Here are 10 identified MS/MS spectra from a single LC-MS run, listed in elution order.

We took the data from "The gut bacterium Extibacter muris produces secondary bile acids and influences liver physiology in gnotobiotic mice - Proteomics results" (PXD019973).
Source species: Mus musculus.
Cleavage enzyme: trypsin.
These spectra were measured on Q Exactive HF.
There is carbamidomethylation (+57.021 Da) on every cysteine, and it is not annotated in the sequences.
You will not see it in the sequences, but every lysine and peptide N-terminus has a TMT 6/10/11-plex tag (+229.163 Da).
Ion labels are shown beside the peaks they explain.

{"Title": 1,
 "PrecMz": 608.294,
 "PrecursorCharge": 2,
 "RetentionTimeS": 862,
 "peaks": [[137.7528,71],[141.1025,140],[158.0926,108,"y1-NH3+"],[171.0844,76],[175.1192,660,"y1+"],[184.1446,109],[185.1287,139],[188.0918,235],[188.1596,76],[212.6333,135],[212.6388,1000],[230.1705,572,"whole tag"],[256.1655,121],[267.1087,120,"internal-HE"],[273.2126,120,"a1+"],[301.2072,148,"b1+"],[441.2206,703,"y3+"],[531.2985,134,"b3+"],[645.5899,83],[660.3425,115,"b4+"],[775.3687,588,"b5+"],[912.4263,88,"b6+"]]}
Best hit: ATEEDHER, 99%
Calculated mass: 1214.5730 Da | Backbone bonds with an ion: 6 of 7 | Organism: Mus musculus | Residues the ladder does not order: T2-E3

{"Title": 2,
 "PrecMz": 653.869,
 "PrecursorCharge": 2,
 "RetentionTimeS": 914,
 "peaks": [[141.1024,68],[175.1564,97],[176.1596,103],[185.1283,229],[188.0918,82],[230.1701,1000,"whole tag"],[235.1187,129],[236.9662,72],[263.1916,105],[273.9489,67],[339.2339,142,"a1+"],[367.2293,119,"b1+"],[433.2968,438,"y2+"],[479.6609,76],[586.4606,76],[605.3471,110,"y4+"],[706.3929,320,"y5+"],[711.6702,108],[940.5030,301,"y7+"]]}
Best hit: HPHTGDGK, 98%
Calculated mass: 1305.7195 Da | Backbone bonds with an ion: 4 of 7 | Organism: Mus musculus | Residues the ladder does not order: P2-H3, G5-D6, G7-K8

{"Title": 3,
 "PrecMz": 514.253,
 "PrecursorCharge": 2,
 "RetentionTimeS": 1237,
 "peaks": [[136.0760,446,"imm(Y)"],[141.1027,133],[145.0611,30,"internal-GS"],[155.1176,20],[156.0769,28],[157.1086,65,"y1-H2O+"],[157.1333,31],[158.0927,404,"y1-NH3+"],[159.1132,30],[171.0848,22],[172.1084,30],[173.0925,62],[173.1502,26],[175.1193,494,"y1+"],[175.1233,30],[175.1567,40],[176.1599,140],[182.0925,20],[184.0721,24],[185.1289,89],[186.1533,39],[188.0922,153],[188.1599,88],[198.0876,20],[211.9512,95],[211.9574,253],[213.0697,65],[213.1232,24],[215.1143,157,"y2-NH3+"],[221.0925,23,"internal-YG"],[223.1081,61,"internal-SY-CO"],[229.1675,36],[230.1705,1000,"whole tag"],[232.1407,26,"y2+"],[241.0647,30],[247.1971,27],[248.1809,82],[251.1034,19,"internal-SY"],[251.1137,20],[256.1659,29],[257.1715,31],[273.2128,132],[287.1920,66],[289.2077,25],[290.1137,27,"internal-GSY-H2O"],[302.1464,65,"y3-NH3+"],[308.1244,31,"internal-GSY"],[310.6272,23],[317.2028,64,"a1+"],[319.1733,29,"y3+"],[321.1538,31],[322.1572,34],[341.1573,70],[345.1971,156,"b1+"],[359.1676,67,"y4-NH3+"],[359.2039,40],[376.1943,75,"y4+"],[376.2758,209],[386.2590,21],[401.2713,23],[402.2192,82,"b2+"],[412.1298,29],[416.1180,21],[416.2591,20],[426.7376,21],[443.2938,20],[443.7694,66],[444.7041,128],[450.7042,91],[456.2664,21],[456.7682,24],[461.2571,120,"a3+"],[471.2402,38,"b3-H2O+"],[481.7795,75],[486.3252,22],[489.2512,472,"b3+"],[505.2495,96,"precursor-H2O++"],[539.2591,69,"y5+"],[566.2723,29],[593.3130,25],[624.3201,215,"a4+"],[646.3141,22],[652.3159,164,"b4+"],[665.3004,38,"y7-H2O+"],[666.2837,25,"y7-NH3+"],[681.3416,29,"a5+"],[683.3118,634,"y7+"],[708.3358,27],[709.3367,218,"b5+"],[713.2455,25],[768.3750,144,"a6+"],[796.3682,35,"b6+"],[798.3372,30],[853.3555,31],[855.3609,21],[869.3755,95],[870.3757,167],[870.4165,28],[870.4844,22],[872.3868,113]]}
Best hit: DGSYGSGR, 99%
Calculated mass: 1026.4933 Da | Backbone bonds with an ion: 7 of 7 | Organism: Mus musculus | Residues the ladder does not order: none

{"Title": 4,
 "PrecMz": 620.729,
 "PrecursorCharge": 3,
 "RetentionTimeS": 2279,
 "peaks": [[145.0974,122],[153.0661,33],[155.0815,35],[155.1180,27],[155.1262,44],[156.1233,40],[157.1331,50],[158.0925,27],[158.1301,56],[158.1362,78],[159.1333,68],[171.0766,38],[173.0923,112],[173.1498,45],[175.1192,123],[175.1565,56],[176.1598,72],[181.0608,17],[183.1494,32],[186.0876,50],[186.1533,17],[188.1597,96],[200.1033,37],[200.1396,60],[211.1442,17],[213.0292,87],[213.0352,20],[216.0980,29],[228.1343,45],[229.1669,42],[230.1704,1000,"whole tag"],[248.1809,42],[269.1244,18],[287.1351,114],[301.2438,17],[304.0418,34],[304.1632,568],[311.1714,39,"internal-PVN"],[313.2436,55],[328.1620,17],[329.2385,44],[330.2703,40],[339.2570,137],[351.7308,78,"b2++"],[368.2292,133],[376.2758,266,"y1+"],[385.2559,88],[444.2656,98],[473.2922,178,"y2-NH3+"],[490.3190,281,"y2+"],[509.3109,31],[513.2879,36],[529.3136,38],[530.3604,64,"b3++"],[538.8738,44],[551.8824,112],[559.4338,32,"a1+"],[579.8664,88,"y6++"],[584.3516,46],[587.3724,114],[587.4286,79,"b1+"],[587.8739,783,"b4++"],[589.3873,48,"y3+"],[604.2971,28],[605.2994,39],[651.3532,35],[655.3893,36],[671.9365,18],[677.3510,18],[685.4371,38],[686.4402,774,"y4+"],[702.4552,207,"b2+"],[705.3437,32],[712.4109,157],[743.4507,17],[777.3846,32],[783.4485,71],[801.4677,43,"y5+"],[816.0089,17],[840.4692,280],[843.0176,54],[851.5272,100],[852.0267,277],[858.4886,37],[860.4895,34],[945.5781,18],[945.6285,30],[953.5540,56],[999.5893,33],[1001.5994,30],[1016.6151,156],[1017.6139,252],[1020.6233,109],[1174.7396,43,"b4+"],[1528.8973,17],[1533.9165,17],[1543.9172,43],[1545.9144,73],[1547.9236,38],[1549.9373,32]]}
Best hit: KDKDPVNK, 99%
Calculated mass: 1859.1652 Da | Backbone bonds with an ion: 7 of 7 | Organism: Mus musculus | Residues the ladder does not order: none

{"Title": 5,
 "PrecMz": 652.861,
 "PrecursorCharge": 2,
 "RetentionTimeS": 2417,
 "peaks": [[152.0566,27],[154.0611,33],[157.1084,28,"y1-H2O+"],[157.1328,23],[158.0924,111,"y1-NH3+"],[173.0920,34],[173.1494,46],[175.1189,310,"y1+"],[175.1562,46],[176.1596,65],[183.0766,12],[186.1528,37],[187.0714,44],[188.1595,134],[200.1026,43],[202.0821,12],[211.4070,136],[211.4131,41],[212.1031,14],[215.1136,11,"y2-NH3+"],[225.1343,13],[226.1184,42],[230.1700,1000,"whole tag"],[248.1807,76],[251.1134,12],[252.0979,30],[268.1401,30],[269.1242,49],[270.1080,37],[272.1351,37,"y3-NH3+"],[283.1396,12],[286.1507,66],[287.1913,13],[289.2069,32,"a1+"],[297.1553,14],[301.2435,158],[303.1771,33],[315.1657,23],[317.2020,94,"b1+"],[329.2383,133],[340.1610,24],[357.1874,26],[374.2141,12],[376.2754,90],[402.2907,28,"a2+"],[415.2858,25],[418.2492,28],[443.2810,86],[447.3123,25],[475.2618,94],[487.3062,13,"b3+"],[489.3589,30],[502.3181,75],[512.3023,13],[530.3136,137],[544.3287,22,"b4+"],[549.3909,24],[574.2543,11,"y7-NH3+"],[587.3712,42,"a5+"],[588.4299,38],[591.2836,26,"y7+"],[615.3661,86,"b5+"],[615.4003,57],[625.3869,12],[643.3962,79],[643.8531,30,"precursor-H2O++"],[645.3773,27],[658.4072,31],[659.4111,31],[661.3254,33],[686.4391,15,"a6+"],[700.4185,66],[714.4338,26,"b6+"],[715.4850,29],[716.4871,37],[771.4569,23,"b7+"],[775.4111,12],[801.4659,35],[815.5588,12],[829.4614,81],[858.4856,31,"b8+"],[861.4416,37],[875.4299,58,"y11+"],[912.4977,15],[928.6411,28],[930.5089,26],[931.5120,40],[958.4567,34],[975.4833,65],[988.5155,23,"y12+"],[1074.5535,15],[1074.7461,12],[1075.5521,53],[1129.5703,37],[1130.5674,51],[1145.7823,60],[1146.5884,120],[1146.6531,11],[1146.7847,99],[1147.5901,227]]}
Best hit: SLGGAVGSASGGR, 98%
Calculated mass: 1303.7047 Da | Backbone bonds with an ion: 9 of 12 | Organism: Mus musculus | Residues the ladder does not order: A9-G12
Further peaks fit a co-eluting peptide: VNSLGETAQR, 2+, precursor 652.36. Ions: 303.1771 is y2+, 374.2141 is y3+, 443.2810 is b2+, 475.2618 is y4+, 530.3136 is b3+, 643.3962 is b4+, 661.3254 is y6+, 700.4185 is b5+, 829.4614 is b6+, 861.4416 is y8+, 930.5089 is b7+, 975.4833 is y9+

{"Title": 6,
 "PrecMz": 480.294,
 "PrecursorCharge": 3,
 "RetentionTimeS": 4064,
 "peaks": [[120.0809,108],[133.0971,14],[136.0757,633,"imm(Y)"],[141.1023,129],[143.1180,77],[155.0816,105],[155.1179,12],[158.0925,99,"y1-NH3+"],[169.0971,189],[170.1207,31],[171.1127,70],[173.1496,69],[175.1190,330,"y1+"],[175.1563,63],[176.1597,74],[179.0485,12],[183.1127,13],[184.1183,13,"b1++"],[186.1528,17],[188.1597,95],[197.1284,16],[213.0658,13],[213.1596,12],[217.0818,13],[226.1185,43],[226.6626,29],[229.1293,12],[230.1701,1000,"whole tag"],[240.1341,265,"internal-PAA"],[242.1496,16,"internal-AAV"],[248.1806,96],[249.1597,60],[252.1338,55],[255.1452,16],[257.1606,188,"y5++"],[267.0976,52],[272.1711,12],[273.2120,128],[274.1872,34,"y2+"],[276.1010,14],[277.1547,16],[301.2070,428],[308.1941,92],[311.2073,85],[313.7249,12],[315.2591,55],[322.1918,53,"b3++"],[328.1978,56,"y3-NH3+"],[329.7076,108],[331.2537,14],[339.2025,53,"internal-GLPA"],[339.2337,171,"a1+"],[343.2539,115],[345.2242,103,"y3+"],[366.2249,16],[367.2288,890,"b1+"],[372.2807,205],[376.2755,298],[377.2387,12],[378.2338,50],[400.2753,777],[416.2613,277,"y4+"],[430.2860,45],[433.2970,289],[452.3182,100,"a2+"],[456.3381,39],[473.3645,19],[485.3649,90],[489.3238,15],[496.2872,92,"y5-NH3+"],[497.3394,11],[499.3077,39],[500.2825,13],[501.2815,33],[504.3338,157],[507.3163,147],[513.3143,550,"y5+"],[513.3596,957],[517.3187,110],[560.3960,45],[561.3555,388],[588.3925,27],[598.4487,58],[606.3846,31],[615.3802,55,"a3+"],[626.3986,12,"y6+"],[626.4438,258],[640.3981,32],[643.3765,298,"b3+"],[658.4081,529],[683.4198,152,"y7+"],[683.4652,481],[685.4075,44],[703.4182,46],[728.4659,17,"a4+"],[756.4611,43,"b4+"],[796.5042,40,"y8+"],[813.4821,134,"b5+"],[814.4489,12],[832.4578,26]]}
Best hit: HIYLGLPAAVR, 99%
Calculated mass: 1437.8659 Da | Backbone bonds with an ion: 9 of 10 | Organism: Mus musculus | Residues the ladder does not order: I2-Y3
Further peaks fit a co-eluting peptide: AVLLGPPGAGK, 3+, precursor 479.98. Ions: 376.2755 is y1+, 400.2753 is b2+, 433.2970 is y2+, 504.3338 is y3+, 513.3596 is b3+, 561.3555 is y4+, 626.4438 is b4+, 658.4081 is y5+, 683.4652 is b5+

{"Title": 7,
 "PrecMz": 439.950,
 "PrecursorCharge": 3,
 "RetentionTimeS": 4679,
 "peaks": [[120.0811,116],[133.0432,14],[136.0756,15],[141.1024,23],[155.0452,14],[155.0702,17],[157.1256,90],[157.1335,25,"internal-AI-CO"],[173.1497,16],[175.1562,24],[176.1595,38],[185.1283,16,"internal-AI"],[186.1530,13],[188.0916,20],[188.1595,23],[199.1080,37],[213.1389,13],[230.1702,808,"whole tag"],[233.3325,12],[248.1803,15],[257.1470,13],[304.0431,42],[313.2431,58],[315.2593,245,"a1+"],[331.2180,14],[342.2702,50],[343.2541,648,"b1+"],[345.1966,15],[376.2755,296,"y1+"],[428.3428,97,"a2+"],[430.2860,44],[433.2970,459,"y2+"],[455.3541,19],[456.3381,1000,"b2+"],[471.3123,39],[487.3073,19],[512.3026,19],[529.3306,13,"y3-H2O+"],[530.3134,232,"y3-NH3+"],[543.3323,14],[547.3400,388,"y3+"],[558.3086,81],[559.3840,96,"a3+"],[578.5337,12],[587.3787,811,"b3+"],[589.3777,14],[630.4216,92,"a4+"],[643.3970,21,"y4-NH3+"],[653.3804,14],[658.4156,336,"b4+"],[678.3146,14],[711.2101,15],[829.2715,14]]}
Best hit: ILMAINGK, 99%
Calculated mass: 1316.8256 Da | Backbone bonds with an ion: 7 of 7 | Organism: Mus musculus | Residues the ladder does not order: none

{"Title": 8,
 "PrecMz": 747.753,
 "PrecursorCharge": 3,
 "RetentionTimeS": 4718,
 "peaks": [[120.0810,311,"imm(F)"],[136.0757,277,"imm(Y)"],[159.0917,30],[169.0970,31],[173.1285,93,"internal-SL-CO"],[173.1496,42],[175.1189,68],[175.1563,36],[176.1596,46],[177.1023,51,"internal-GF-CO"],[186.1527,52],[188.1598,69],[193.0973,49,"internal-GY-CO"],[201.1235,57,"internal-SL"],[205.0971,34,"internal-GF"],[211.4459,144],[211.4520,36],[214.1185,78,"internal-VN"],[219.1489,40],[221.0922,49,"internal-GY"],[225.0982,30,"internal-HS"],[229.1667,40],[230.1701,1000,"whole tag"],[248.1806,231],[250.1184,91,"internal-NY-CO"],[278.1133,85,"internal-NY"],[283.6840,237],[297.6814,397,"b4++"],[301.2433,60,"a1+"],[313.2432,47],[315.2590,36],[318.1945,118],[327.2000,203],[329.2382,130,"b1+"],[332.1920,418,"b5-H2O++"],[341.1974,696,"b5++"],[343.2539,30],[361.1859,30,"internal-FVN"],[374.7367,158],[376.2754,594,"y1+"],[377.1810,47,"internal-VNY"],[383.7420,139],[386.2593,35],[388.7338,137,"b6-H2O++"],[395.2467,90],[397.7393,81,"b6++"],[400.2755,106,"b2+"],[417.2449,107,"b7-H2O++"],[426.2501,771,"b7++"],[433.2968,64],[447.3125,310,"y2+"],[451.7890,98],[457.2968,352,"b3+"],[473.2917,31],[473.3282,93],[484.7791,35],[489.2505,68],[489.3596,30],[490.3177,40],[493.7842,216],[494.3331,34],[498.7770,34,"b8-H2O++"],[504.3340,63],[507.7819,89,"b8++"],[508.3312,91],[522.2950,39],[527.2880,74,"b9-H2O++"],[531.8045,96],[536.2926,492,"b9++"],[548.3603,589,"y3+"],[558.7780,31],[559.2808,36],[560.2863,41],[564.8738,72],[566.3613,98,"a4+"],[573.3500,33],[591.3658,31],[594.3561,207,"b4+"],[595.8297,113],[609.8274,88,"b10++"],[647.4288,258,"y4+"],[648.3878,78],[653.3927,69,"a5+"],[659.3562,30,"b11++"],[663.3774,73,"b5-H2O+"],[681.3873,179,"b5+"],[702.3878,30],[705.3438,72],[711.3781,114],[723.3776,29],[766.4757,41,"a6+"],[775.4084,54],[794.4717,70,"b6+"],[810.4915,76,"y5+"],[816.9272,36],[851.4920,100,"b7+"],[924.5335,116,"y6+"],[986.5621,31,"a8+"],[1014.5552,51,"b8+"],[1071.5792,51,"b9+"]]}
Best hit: VAGHSLGYGFVNYVTAK, 99%
Calculated mass: 2240.2359 Da | Backbone bonds with an ion: 16 of 16 | Organism: Mus musculus | Residues the ladder does not order: none

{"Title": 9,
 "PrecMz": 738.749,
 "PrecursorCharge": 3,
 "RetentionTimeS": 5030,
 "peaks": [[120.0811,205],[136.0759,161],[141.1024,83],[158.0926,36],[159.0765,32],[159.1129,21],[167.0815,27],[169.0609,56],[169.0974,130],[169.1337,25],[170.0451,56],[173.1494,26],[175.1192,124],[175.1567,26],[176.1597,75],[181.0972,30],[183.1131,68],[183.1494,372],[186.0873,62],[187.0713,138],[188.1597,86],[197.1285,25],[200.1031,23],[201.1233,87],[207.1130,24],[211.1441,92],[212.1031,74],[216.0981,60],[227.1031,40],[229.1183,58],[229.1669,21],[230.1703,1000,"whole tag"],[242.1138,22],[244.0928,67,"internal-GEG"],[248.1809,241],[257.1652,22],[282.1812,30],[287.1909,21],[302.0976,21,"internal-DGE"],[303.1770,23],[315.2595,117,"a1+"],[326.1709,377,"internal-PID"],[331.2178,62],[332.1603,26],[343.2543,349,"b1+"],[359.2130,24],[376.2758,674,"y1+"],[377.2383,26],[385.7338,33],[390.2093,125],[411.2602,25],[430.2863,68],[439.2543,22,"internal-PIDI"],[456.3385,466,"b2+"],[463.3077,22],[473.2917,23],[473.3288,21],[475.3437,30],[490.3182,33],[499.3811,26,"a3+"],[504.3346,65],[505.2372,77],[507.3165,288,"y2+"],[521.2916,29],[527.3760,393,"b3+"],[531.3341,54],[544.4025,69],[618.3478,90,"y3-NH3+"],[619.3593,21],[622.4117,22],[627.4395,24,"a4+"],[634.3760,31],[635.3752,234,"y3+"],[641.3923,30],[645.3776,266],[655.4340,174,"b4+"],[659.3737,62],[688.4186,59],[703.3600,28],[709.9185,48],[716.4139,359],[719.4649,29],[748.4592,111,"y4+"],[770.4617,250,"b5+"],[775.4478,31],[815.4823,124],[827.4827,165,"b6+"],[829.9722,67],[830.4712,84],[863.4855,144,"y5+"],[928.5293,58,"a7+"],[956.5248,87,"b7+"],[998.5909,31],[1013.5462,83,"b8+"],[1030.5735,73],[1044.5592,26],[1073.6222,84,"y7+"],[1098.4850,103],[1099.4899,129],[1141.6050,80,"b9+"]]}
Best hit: ILAQDGEGQPIDIQMK, 90%
Calculated mass: 2213.2131 Da | Backbone bonds with an ion: 14 of 15 | Organism: Mus musculus | Residues the ladder does not order: P10-I11

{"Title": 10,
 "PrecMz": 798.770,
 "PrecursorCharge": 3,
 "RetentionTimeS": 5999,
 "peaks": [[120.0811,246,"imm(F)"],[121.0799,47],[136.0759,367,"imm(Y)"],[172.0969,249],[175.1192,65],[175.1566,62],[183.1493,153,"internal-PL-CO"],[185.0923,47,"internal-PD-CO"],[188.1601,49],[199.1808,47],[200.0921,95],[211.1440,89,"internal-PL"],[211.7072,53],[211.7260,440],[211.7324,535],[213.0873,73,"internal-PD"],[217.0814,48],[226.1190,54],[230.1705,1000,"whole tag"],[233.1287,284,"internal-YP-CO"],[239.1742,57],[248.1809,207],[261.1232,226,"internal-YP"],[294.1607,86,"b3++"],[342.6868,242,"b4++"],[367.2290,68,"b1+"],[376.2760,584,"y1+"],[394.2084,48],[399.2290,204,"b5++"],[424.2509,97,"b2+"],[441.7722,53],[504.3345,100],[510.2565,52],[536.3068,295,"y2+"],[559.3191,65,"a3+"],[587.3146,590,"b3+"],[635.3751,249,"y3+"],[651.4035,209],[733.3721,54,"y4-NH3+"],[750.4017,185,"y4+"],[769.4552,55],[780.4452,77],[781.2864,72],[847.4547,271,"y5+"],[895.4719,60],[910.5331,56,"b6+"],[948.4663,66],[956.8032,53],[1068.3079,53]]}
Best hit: HGYPLILYDVFPDVCK, 99%
Calculated mass: 2393.2859 Da | Backbone bonds with an ion: 11 of 15 | Organism: Mus musculus | Residues the ladder does not order: L7-F11